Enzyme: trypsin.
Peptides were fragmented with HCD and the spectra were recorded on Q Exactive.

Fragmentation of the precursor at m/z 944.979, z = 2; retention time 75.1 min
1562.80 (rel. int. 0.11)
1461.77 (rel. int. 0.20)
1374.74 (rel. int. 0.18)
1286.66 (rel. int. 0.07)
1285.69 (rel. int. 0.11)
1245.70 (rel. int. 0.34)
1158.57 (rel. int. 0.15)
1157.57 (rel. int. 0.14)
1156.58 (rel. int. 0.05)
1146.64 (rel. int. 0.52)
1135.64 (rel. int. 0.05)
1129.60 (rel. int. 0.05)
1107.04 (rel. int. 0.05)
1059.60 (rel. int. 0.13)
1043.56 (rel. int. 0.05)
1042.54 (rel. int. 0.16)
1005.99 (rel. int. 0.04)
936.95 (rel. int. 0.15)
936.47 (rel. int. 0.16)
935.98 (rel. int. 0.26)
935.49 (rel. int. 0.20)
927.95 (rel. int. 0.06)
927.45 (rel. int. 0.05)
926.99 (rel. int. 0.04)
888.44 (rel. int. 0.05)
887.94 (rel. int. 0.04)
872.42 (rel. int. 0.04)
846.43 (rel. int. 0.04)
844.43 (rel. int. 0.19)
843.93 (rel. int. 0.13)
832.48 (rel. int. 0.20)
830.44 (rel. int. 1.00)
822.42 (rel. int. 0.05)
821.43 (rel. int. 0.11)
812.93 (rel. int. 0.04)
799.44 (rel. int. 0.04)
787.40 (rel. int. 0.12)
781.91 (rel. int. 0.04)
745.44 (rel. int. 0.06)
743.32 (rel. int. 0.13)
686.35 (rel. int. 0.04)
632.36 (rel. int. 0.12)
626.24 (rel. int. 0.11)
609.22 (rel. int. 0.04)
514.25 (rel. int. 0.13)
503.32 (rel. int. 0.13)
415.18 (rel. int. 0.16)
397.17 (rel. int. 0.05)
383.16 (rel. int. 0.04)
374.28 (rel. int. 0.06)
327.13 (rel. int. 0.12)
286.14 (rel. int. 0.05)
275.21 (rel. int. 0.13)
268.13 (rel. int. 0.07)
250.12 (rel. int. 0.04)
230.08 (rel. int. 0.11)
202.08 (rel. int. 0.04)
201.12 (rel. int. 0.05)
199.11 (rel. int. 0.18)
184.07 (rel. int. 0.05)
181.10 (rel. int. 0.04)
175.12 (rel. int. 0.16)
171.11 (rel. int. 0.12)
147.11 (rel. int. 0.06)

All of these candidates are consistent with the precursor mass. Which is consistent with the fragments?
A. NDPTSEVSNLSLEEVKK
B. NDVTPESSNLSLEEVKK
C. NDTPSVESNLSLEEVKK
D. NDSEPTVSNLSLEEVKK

Option A. The b and y ions that match come to 19 for A, 13 for B, 15 for C and 14 for D.

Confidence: high, 99%
Annotation:
y1: 147.11
internal PT-CO: 171.11
internal PT-H2O: 181.10
internal PT: 199.11
internal LS: 201.12
a2: 202.08
b2: 230.08
internal PTS-H2O: 268.13
y2: 275.21
internal PTS: 286.14
b3: 327.13
y3: 374.28
internal PTSE: 415.18
y4: 503.32
internal PTSEV: 514.25
b6-H2O: 626.24
y5: 632.36
b7: 743.32
y6: 745.44
y14++: 781.91
y15-H2O++: 821.43
y15++: 830.44
y7: 832.48
y16++: 887.94
y16++ 13C: 888.44
parent-NH3++: 936.47
y9: 1059.60
y10-NH3: 1129.60
y10: 1146.64
y11: 1245.70
y12: 1374.74
y13: 1461.77
y14: 1562.80